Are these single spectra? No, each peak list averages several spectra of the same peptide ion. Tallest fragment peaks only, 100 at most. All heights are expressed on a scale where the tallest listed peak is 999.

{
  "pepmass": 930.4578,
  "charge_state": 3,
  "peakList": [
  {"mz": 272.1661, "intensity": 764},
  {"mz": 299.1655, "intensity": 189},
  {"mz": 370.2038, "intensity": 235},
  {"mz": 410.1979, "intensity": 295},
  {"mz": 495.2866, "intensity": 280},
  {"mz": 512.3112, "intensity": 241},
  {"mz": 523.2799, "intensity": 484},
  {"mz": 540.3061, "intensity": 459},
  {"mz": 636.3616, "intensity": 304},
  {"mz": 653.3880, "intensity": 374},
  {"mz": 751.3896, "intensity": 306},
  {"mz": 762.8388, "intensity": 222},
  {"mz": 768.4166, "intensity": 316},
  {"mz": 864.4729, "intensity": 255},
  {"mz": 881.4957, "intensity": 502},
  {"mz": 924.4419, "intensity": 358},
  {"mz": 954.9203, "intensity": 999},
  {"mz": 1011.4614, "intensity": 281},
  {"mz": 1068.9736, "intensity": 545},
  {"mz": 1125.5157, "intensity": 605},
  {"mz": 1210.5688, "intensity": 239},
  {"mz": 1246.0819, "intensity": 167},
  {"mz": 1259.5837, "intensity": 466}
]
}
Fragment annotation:
m/z 954.9203: y(18)++
m/z 272.1661: y(2)
m/z 1125.5157: y(21)++
m/z 1068.9736: y(20)++
m/z 881.4957: b(9)
m/z 523.2799: b(6)-NH3
m/z 1259.5837: b(25)++
m/z 540.3061: b(6)
m/z 653.3880: b(7)
m/z 924.4419: prec-H2O+++
m/z 768.4166: b(8)
m/z 751.3896: b(8)-NH3
m/z 636.3616: b(7)-NH3
m/z 410.1979: b(5)-NH3
m/z 1011.4614: y(19)++
m/z 864.4729: b(9)-NH3
m/z 512.3112: a(6)
m/z 1210.5688: y(23)++
m/z 370.2038: b(4)
m/z 762.8388: y(14)++
m/z 299.1655: b(3)
m/z 1246.0819: y(24)++
First choice: QGLAGIIDLPSEAPSEVDISHGSEDPR
Assignment confidence: 90%
PTMs: none
Calculated mass: 2788.3515 Da
Explained intensity: 97%
Cleavages seen: 8 of 26
Stretches of unproven order: Q1-L3, G5-I6, P10-A13, P14-D25, P26-R27

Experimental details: Sample: Zea mays. Tandem mass spectra were obtained by CID.